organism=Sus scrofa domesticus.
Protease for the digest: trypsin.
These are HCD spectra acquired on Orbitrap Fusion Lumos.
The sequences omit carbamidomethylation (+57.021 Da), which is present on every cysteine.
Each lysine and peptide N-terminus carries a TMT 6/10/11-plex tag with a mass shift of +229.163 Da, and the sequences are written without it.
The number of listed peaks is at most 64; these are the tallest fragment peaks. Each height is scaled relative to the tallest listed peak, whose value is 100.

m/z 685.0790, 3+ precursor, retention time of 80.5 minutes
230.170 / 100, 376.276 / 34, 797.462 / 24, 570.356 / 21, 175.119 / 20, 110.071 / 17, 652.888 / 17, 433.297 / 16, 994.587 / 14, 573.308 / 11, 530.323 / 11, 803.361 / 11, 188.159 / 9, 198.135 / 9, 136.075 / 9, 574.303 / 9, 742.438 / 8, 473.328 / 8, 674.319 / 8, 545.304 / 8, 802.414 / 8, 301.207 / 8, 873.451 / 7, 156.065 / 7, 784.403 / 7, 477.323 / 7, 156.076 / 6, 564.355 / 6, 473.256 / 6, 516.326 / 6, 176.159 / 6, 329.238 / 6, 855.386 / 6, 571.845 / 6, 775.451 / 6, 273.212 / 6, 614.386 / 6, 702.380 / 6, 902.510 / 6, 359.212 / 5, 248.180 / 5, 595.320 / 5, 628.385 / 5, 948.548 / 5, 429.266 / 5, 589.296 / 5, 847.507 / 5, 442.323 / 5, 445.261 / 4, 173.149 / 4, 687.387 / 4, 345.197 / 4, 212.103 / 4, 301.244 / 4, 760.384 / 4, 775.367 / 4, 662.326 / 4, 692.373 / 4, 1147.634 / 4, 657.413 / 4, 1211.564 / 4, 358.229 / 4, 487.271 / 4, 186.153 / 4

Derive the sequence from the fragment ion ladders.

For precursor m/z 685.0790 and charge 3+: neutral mass 2052.215 Da.

Take water plus a proton (19.018) as the start and read the y series from the C-terminus:
y1 376.276: +357.258 = K(+229.16)
y2 433.297: +57.021 = G
y3 570.356: +137.059 = H
y 994.587: +424.231 = an open gap
Remainder from the last y ion to MH+: 1058.64 = an open gap

b series, N-terminal residue first, counted from a proton (1.007):
b1 301.207: +300.200 = A with the terminal +229.16
b2 429.266: +128.059 = Q
b3 589.296: +160.030 = C(+57.02)
b4 702.380: +113.084 = L/I

Across the two ladders, b 702.380 to the complement of y 994.587: 357.26 = K(+229.16)

Sequence with mass gaps: AQCLK(424.231 Da)HGK. I and L are not distinguished.

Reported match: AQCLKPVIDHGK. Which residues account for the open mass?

The gap of 424.231 is PVID, calculated 424.232.
Whole peptide: calculated 2052.212 Da, measured 2052.215.

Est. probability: 0.99
Fragment assignments: 110.071 (H immonium), 230.170 (cleaved tag), 273.212 (a1), 301.207 (b1), 376.276 (y1), 429.266 (b2), 433.297 (y2), 530.323 (b5 2+), 570.356 (y3), 589.296 (b3), 628.385 (b7 2+), 702.380 (b4), 742.438 (b9 2+), 994.587 (y7)